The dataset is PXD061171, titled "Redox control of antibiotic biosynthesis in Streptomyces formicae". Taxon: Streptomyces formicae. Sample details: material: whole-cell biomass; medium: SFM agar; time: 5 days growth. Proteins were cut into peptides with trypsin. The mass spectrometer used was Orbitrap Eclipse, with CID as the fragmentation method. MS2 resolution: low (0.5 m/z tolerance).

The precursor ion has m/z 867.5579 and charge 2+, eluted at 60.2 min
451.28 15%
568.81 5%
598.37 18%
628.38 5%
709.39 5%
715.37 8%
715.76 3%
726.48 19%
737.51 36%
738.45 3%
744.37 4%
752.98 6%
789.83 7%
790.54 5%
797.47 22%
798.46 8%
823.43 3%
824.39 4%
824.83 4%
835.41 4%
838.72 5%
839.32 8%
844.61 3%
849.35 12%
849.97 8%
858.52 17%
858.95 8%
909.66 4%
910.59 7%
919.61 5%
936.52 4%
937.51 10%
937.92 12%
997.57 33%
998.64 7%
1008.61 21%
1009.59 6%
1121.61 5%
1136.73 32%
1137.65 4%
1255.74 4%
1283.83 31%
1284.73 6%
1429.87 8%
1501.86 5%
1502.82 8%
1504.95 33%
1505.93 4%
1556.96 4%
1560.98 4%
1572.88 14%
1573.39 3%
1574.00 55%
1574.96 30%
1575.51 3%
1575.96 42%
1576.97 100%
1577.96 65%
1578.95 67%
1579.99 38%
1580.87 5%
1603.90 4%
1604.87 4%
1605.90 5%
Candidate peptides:
1) [TMTpro]-K[TMTpro]SIAQFK[TMTpro], 99%
Modifications: a TMTpro tag on the N-terminus, a TMTpro tag on K1 and a TMTpro tag on K7
Theoretical neutral mass: 1733.1021 Da
Intensity explained: 33%
Bonds covered: 6 of 6
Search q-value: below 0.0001
Protein's organism: Streptomyces formicae
Measured neutral mass: 1733.101 Da
Peak identities:
- 737.51: b1
- 997.57: y6
- 1136.73: b5
- 1283.83: b6
- 797.47: y4
- 1008.61: b4
- 726.48: y3
- 598.37: y2
- 858.52: prec-H2O^2+
- 451.28: y1
- 937.51: b3
- 798.46: y4 iso1
- 998.64: y6 iso1
- 910.59: y5
- 1284.73: b6 iso1
- 1009.59: b4 iso1
- 919.61: b3-H2O
- 1137.65: b5 iso1
- 909.66: a3
- 1255.74: a6
- 738.45: b1 iso1